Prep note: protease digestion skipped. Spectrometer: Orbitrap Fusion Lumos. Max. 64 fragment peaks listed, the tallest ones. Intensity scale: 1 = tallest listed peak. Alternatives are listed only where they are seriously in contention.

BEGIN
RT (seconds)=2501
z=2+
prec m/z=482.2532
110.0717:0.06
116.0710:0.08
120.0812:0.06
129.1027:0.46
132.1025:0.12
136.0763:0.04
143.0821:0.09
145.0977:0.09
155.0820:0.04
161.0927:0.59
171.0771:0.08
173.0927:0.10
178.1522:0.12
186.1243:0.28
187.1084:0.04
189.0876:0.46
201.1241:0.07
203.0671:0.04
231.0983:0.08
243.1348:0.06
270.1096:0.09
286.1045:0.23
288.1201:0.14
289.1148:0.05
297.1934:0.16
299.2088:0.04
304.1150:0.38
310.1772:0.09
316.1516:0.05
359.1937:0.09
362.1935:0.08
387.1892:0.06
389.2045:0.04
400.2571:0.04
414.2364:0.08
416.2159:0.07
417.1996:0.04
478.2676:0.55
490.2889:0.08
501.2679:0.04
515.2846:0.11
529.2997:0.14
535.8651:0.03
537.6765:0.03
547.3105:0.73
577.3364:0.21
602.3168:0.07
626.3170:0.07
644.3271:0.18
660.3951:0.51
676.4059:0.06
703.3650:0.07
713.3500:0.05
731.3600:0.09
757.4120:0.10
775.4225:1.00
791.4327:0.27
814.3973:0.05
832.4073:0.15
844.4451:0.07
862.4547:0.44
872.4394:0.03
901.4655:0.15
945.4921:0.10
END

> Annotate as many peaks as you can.
  132.1025 y1
  362.1935 y3
  490.2889 y4
  547.3105 y5
  660.3951 y6
  775.4225 y7
  862.4547 y8
  189.0876 b2
  304.1150 b3
  417.1996 b4
  602.3168 b6
  703.3650 b7
  832.4073 b8
  243.1348 y2-H2O
  529.2997 y5-H2O
  757.4120 y7-H2O
  844.4451 y8-H2O
  171.0771 b2-H2O
  286.1045 b3-H2O
  814.3973 b8-H2O
  161.0927 a2
  389.2045 a4
  186.1243 int GK
  203.0671 int SD
  231.0983 int TE
  299.2088 int LGK
  316.1516 int SDL
  359.1937 int KTE
  400.2571 int LGKT
  414.2364 int DLGK
  416.2159 int GKTE

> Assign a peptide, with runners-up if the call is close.
TSDLGKTEL (almost certain, 99%)